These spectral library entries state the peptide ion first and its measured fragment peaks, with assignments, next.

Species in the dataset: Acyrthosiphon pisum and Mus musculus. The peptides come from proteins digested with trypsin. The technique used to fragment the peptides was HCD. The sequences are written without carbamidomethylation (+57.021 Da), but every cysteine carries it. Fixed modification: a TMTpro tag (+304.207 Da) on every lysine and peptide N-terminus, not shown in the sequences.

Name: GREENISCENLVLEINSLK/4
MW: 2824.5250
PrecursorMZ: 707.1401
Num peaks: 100
110.071 13
115.087 9
120.081 11
136.076 6
157.134 4
159.092 2
169.097 3
173.128 3
175.119 4
178.053 2
183.149 4
185.128 2
185.165 2
187.108 19
197.128 3
198.124 4
202.082 4 int. NS
210.025 3
211.144 3
215.139 7 int. LE-CO
216.098 2
226.119 26
228.134 3 int. NI
230.170 9
243.134 10 int. LE
274.122 10
282.182 6
286.176 4
297.156 25
305.215 7 intact tag
308.107 3
358.162 2
363.167 2
368.193 2
382.245 3
388.288 6
410.240 6
422.150 3
450.317 4
451.320 95 y1
502.279 5 b6 2+
505.187 4
523.197 5
536.266 8
539.282 4
545.795 7 b7 2+
550.389 23
564.404 20 y2
578.330 4
593.837 2
602.349 11
614.318 2
618.271 3
625.810 9 b8 2+
636.282 5
651.437 18 y3
654.311 9
664.843 3
665.416 30
676.334 3
690.332 23 b9 2+
732.385 2
733.356 6
738.842 3 b10-NH3 2+
746.852 3
747.353 100 b10 2+
747.469 3 y4-H2O
748.450 7 y4-NH3
765.479 23 y4
776.451 6
786.361 4
787.344 3
789.898 15
794.459 32
795.384 3 b11-NH3 2+
803.393 3
803.895 73 b11 2+
805.679 3
808.783 2
839.432 3
844.918 3 b12-NH3 2+
846.417 3
846.480 4
853.429 43 b12 2+
861.538 3 y5-NH3
878.563 5 y5
889.490 4
899.448 7
900.431 8
907.543 13
909.971 11 b13 2+
917.456 13
935.179 2
935.489 2
954.185 4
974.493 12 b14 2+
978.580 12
1007.608 2 y6
1203.693 5
1255.676 3
Posterior probability: 0.99

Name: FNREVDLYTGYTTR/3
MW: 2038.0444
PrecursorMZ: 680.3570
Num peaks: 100
110.071 100
112.087 5 R-NH3 immonium
115.087 5
120.081 26 F immonium
136.076 32 Y immonium
143.118 4
158.092 6 y1-NH3
159.092 13
160.043 4
169.134 6
175.119 29 y1
176.020 4
178.053 16
185.165 5
210.025 12
213.160 8
217.072 4
226.083 4
229.155 15
230.170 22
232.112 4
243.109 4
253.130 15
259.140 4 y2-NH3
302.150 12
305.215 26 intact tag
321.680 4
323.205 4
323.225 3
348.257 4
376.252 10
388.288 19
420.242 5
451.320 48
452.284 5 b1
461.305 5
491.279 18
507.339 5
508.342 36
513.732 8
521.289 9
522.358 6
533.286 19 b6 2+
548.373 8
550.389 24
588.840 4
589.829 4 b7 2+
597.302 5 y5
605.322 47
620.358 18
645.401 12
648.341 14
648.365 6
649.458 7
657.368 9
671.366 4 b8 2+
676.359 63
677.290 9
698.347 10 y6
705.401 3 b3-NH3
726.823 7
748.417 17
750.396 9 b10 2+
755.431 9
773.461 4
779.405 4
788.459 4
807.399 21
808.349 6
808.413 3
809.488 12
817.929 4
824.413 4
834.443 5 b4-NH3
861.411 11 y7
886.544 6
892.420 3
893.415 5
905.448 6
906.435 4
909.445 13
919.370 16
919.957 5
921.444 10
932.970 4 b13 2+
933.461 15
939.463 13
941.971 67
955.967 7
974.495 29 y8
1002.408 6
1026.453 8
1033.616 5
1048.541 5 b6-NH3
1049.494 4
1089.522 9 y9
1138.552 8
1139.551 13
1188.579 7 y10
1317.635 6 y11
Posterior probability: 0.99

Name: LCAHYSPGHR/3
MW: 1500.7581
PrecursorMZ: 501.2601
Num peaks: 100
110.071 100 H immonium
112.087 3 R-NH3 immonium
115.087 2
116.016 3
119.082 2
120.081 4
136.076 11 Y immonium
138.091 7
141.102 2
147.113 2
158.092 4 y1-NH3
160.043 2
169.097 5
171.113 3
173.129 5
175.119 27 y1
178.053 5
181.108 4 int. AH-CO
186.124 9
195.088 2 int. GH
197.092 3
201.124 3
209.103 2 int. AH
210.025 7
210.124 3
214.119 9
226.119 3
230.113 3
230.170 2
238.119 2
244.129 2
252.146 2
257.161 3
258.145 4
273.135 3 int. HY-CO
292.141 2 int. PGH
295.151 3 y2-NH3
301.130 3 int. HY
304.162 2
305.215 5 intact tag
366.925 12
369.199 2 y3
379.719 25
384.936 5
388.288 2
390.304 3 a1
393.717 11 b4 2+
406.220 2
418.299 15 b1
427.207 3 y7 2+
435.324 3
449.226 8 y4-NH3
451.320 3
457.934 6
461.250 2
466.252 20 y4
473.246 5
475.246 2 b5 2+
487.320 7
518.764 3 b6 2+
520.299 3
536.257 4 y5-NH3
542.742 2 y9 2+
546.297 2
550.334 4 a2
553.284 31 y5
558.357 4
574.294 3
577.812 7
578.329 27 b2
613.329 2
621.372 11 a3
627.346 3
649.366 41 b3
660.332 5
670.324 2
671.313 2
675.341 4
675.854 3
684.367 7
688.338 9
698.337 3 y6-H2O
699.320 3 y6-NH3
716.347 46 y6
758.431 2 a4
759.398 2
773.415 6
786.425 5 b4
788.426 11
801.422 4
830.437 7
853.406 11 y7
856.456 3
887.495 9
888.441 4
924.445 6 y8
929.506 5
1039.590 2
1084.476 10 y9
1154.619 5
Posterior probability: 0.99